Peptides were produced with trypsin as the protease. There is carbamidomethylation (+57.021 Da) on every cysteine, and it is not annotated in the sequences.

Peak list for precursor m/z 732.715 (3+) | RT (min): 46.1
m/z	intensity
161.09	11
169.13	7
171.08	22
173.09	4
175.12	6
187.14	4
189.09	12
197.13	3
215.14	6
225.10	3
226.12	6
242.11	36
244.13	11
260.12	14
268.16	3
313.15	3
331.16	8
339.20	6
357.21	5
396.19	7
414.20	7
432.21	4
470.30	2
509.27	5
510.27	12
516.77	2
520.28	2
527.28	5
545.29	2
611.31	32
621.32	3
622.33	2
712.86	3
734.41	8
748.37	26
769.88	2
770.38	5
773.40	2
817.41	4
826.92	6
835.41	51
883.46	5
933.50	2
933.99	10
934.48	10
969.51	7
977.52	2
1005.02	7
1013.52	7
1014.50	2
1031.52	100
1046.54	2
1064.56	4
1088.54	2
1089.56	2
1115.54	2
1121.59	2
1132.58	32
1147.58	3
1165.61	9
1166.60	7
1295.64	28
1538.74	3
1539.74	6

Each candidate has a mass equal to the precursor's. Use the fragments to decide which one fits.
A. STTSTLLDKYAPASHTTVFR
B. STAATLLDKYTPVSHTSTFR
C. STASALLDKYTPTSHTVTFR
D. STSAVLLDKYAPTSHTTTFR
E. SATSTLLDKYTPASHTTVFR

Answer: B
Matched b and y fragment ions: 2 for A, 20 for B, 3 for C, 2 for D and 2 for E.

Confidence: 0.99
Peaks accounted for: int PV-CO 169.13; b2-H2O 171.08; int TA 173.09; y1 175.12; int TL-CO 187.14; b2 189.09; int PV 197.13; int TL 215.14; int SH 225.10; b3-H2O 242.11; int DK 244.13; b3 260.12; b4-H2O 313.15; b4 331.16; int LDK 357.21; b5-H2O 414.20; b5 432.21; int LLDK 470.30; y4 510.27; int LDKY 520.28; b6-H2O 527.28; b6 545.29; y5 611.31; y6 748.37; y13++ 769.88; b8 773.40; y7-H2O 817.41; y7 835.41; y16++ 933.50; y8 934.48; y9-H2O 1013.52; y9-NH3 1014.50; y9 1031.52; b10-H2O 1046.54; b10 1064.56; y10-NH3 1115.54; y10 1132.58; b11-H2O 1147.58; b11 1165.61; y11 1295.64; y13 1538.74; y13 M+1 1539.74